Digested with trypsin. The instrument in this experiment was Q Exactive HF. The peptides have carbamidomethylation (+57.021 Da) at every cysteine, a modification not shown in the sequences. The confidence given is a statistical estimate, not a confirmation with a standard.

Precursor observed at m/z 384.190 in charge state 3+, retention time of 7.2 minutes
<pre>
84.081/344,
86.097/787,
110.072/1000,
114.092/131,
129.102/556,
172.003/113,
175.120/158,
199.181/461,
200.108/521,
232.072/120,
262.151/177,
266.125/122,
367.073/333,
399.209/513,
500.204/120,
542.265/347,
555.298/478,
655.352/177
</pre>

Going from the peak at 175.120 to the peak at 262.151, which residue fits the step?
The interval measures 87.031 and matches serine (S), residue mass 87.032.

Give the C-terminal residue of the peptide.
Arginine (R).

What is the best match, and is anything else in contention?
1. AGHCAVGVHSR 99%

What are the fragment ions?
110.072 immonium H | 175.120 y1 | 200.108 y3^2+ | 262.151 y2 | 266.125 b3 | 399.209 y3 | 555.298 y5

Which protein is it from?
Fibronectin type-III domain-containing protein (A0A7M7Q8H9), residues 311 to 321; it is shared, with other genes numbering 1.